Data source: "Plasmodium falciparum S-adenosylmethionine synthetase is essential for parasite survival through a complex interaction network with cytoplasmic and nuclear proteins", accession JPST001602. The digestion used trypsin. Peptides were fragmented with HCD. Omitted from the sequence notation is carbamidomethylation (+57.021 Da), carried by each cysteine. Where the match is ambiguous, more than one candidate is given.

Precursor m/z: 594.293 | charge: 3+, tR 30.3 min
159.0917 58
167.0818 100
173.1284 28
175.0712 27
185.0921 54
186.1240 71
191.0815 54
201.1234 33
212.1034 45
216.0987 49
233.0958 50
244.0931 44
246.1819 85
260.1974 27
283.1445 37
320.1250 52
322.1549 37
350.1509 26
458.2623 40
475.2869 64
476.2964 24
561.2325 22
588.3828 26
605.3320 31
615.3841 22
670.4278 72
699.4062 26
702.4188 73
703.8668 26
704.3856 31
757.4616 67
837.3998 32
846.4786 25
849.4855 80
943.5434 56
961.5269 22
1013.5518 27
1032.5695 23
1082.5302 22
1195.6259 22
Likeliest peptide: EMNPNYADIKFPDVK (99%)
Modified residues: none; Elemental formula: C80H121N19O25S; Monoisotopic mass: 1779.8502 Da; Matched intensity: 22%; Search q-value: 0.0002; Observed mass: 1779.857 Da; Order not fixed by the main ion series: E1-N3, P4-N5, D8-K10, P12-D13, V14-K15
Annotation: [(233.10, "a2"), (246.18, "y2"), (458.26, "y4"), (561.23, "PNYAD internal"), (605.33, "y5"), (703.87, "y12++"), (943.54, "y8-H2O"), (961.53, "y8"), (1032.57, "y9"), (1195.63, "y10")]